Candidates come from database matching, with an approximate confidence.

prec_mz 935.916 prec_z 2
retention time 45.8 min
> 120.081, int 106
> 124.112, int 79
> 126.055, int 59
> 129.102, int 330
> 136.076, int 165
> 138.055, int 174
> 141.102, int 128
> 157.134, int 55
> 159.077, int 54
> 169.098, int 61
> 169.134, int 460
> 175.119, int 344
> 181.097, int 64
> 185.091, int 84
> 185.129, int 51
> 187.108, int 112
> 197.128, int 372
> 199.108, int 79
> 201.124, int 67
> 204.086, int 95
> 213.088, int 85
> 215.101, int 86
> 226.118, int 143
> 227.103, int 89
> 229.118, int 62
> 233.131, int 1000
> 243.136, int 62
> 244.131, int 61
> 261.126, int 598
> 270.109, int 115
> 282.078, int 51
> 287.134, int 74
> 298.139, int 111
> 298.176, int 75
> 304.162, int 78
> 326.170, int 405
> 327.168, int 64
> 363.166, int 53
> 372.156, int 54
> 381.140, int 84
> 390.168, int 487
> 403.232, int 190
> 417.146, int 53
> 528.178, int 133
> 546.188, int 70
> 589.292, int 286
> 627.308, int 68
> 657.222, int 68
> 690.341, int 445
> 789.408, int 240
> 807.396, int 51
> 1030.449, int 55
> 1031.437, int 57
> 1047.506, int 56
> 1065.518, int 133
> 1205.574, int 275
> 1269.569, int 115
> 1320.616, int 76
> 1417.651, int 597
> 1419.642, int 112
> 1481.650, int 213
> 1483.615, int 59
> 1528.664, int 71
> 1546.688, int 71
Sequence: M[Oxidation]IEPDGM[Oxidation]EFVTGEVER
ID confidence: almost certain, 99%
Also possible: none close
Mods: oxidation on M1 and oxidation on M7
Monoisotopic mass: 1869.8125 Da
Share of listed intensity explained: 67%
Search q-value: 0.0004
Protein match: Uncharacterized protein (NFIA_057880, A1DNR7)
Precursor neutral mass: 1869.817 Da
Ion assignments: 175.119 -> y1, 304.162 -> y2, 403.232 -> y3, 589.292 -> y5, 690.341 -> y6, 789.408 -> y7, 1065.518 -> y9, 1269.569 -> y11, 1481.650 -> y13, 261.126 -> b2, 390.168 -> b3, 287.134 -> y2-NH3, 1047.506 -> y9-H2O, 1205.574 -> y11-CH4SO, 1417.651 -> y13-CH4SO, 197.128 -> b2-CH4SO, 326.170 -> b3-CH4SO, 372.156 -> b3-H2O, 233.131 -> a2, 159.077 -> internal TG, 185.091 -> internal PD-CO, 199.108 -> internal EP-CO, 201.124 -> internal VT, 213.088 -> internal PD, 227.103 -> internal EP, 229.118 -> internal EV, 243.136 -> internal IE, 270.109 -> internal PDG, 417.146 -> internal PDGM[Oxidation], 546.188 -> internal PDGM[Oxidation]E, 120.081 -> imm(F)

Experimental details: Sample conditions: material: conidial surface peptides (trypsin shaving); medium: potato dextrose agar. Digestion was done with trypsin. Analysis was carried out on Q Exactive HF.